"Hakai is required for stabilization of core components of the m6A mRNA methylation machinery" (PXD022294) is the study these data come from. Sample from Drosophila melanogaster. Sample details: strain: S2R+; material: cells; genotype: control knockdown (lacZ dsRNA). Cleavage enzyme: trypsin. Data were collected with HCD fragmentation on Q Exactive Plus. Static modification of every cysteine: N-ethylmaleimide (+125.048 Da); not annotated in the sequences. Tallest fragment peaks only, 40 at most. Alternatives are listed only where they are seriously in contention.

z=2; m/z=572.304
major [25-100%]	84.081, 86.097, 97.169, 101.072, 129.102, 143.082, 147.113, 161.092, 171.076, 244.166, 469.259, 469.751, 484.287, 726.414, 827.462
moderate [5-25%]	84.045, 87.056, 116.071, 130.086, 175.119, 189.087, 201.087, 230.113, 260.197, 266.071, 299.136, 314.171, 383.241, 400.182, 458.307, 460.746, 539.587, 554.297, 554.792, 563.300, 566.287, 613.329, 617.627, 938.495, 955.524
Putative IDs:
1. STQTLETHVK (prob. 0.99)
Modifications: none; Theoretical neutral mass: 1142.5932 Da; Explained intensity: 72%; Backbone bonds with an ion: 7 of 9
Labelled peaks: y1-H2O = 129.10 | y7 = 827.46 | Q immonium = 101.07 | y1 = 147.11 | y8-H2O^2+ = 469.26 | L/I immonium = 86.10 | y8-NH3^2+ = 469.75 | y6 = 726.41 | a2 = 161.09 | y4 = 484.29 | K-NH3 immonium = 84.08 | b2-H2O = 171.08 | b2 = 189.09 | precursor-H2O^2+ = 563.30 | y8-NH3 = 938.50 | E-H2O immonium = 84.05 | y1-NH3 = 130.09 | y8 = 955.52 | y5 = 613.33 | b3-H2O = 299.14 | y3 = 383.24 | b4-H2O = 400.18 | internal TQ = 230.11